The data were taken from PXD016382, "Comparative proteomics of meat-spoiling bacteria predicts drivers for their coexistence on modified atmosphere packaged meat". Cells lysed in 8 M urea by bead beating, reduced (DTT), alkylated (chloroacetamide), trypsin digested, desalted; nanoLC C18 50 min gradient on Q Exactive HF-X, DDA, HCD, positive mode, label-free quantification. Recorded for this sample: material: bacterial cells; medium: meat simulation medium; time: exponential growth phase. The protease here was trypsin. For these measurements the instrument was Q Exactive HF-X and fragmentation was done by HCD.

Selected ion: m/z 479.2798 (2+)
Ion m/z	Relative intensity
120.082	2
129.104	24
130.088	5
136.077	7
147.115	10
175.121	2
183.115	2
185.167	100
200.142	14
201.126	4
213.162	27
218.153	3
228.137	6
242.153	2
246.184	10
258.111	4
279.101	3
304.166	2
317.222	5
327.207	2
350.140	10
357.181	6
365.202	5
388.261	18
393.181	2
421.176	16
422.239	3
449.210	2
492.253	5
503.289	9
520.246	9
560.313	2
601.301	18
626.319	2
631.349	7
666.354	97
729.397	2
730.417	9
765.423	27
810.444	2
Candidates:
  NLVAAGVADK - 90%
Modified residues: none
Elemental formula: C41H72N12O14
Calculated mass: 956.5291 Da
Error: +16.6 ppm
Backbone bonds with an ion: 4 of 9
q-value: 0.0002
Observed mass: 956.545 Da
Matched peaks: 129.10: y1-H2O; 130.09: y1-NH3; 147.12: y1; 200.14: a2; 228.14: b2; 327.21: b3; 560.31: y6; 631.35: y7; 730.42: y8